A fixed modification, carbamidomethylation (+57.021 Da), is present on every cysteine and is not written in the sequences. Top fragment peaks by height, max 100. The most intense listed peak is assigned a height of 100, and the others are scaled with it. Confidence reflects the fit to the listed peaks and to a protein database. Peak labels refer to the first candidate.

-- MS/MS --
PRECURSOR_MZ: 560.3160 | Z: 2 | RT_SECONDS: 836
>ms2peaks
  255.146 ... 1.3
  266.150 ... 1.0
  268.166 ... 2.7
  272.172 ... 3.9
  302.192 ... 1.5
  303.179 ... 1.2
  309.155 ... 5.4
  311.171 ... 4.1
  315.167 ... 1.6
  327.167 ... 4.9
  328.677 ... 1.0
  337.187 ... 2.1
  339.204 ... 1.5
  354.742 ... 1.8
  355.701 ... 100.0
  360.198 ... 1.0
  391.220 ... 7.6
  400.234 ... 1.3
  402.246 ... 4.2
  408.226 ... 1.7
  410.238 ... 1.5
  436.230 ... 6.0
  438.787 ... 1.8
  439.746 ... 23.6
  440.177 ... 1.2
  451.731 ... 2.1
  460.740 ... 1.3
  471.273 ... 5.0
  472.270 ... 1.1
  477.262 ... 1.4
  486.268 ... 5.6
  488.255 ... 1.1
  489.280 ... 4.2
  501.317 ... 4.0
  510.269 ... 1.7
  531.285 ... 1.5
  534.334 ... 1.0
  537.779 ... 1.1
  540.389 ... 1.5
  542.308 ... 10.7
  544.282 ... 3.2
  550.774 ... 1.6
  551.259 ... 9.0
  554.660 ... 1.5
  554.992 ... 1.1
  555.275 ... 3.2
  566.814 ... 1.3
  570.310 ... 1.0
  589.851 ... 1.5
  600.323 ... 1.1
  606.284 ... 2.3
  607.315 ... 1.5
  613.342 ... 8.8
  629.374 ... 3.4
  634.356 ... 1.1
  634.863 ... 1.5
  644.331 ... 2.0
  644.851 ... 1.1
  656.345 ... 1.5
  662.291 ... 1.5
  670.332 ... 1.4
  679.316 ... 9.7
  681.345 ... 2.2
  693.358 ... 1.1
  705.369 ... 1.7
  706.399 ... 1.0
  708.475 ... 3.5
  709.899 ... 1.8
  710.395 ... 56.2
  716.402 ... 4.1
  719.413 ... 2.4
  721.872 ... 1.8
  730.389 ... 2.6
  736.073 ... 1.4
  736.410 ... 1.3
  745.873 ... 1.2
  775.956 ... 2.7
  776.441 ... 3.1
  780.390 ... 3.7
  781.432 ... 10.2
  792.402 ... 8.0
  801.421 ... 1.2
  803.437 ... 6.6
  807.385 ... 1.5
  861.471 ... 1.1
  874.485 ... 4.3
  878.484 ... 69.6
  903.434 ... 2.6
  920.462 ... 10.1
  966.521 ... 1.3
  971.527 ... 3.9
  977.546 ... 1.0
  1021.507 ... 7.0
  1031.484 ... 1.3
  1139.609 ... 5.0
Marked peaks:
m/z 355.701: y7++
m/z 878.484: y9
m/z 710.395: y7
m/z 439.746: y9++
m/z 542.308: y5
m/z 781.432: y8
m/z 613.342: y6
m/z 391.220: y8++
m/z 489.280: y10++
m/z 311.171: internal APAA
m/z 272.172: y2
m/z 268.166: internal AVP
m/z 337.187: internal PAPA
m/z 408.226: internal PAPAA
m/z 339.204: b4
m/z 410.238: b5
m/z 255.146: y2-NH3
m/z 400.234: y3
m/z 266.150: internal PAP
m/z 977.546: y10
Interpretation: AAVPAPAAAQPR, firm
Mods: none; Molecular formula: C49H82N16O14; Error: -2.0 ppm; Bond coverage: 8 of 11; From protein: Translation initiation factor IF-2 (infB, Q1DAM6); Position in protein: 197-208; Order not fixed by the main ion series: P11-R12

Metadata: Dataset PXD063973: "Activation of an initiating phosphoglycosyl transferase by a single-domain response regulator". Sampled organism(s): Myxococcus xanthus DK 1622. Sample details: strain: DK1622 background; material: cells. Proteolysis was carried out with trypsin. Acquired on Orbitrap Exploris 480 with HCD.